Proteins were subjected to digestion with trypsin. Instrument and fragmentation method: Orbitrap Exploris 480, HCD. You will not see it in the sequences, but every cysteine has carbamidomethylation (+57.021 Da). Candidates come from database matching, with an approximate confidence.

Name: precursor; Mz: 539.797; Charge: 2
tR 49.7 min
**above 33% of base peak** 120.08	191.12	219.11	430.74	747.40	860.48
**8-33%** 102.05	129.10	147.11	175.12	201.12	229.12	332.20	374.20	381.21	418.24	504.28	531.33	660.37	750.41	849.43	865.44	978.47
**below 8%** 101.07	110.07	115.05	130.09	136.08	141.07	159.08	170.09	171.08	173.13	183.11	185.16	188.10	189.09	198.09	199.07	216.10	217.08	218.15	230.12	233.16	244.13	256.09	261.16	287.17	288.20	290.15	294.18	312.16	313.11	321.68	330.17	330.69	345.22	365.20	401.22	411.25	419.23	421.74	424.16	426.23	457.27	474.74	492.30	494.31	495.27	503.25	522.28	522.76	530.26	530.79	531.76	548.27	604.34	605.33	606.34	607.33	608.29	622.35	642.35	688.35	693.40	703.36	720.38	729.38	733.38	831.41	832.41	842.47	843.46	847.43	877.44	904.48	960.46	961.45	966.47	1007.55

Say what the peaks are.
102.05,imm E
120.08,imm F
173.13,internal-LS-CO
175.12,y1
183.11,internal-LS-H2O
189.09,internal-SE-CO
191.12,a2
199.07,internal-SE-H2O
201.12,internal-LS
217.08,internal-SE
219.11,b2
233.16,internal-FL-CO
244.13,internal-KD
261.16,internal-FL
290.15,y2
312.16,internal-LSE-H2O
321.68,y5-H2O^2
330.17,internal-LSE
330.69,y5^2
332.20,b3
365.20,y6-H2O^2
374.20,y6^2
401.22,b4-H2O
418.24,y3
419.23,b4
421.74,y7-H2O^2
430.74,y7^2
495.27,y8-H2O^2
504.28,y8^2
530.26,b5-H2O
530.79,precursor-H2O^2
531.33,y4
548.27,b5
642.35,y5-H2O
660.37,y5
729.38,y6-H2O
747.40,y6
842.47,y7-H2O
843.46,y7-NH3
860.48,y7
904.48,b8
1007.55,y8

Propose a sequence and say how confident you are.
AFLSEIKDR (very strong)
Apparently also in the isolation window: GGTDGAQLSFK, charge 2, m/z 540.77; its peaks: b2 115.05, y1 147.11, b3 216.10, y2 294.18, y3 381.21, y5 622.35, y6 693.40, y7 750.41, y8 865.44